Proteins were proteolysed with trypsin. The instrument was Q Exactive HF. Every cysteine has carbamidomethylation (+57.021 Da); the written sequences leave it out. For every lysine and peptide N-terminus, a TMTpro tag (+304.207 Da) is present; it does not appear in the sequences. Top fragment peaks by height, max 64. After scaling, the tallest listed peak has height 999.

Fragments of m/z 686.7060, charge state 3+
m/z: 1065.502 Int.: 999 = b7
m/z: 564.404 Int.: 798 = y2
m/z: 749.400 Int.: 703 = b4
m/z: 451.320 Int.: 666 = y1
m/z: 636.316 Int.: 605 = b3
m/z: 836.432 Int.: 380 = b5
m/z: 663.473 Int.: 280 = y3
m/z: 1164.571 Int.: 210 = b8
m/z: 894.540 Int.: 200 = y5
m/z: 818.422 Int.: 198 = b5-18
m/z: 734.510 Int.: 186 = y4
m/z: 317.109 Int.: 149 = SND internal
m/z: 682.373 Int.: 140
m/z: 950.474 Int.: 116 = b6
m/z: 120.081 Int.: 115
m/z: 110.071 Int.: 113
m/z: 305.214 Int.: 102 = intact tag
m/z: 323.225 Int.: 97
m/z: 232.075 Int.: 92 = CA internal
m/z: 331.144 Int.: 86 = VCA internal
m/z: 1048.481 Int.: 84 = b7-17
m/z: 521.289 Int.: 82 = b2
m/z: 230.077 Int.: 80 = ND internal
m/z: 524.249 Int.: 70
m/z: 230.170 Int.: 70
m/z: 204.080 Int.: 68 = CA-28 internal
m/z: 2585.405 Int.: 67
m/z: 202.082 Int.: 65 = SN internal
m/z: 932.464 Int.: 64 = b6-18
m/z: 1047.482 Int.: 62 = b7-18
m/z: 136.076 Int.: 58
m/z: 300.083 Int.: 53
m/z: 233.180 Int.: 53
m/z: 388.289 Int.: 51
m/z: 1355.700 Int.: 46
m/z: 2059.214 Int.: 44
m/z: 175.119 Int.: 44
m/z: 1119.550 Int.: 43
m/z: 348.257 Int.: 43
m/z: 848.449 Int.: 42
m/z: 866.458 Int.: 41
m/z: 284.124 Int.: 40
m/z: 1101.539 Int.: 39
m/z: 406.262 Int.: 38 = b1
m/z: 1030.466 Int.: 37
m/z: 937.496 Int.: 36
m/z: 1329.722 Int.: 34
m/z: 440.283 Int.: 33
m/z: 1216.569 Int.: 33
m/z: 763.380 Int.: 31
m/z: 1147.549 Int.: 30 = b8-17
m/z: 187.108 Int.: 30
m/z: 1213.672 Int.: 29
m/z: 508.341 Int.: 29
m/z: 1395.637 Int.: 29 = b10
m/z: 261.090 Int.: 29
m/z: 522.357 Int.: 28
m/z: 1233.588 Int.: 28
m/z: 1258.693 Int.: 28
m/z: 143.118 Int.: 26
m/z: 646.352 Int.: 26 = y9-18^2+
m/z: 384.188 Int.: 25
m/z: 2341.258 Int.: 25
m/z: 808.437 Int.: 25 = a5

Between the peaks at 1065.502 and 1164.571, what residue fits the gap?
Here the gap is 99.069, a match for valine (V) with its residue mass of 99.068.

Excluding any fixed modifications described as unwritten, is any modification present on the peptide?
Nope.

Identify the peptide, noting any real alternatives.
#1 TDDLSNDVCAVLK (confidence 0.99)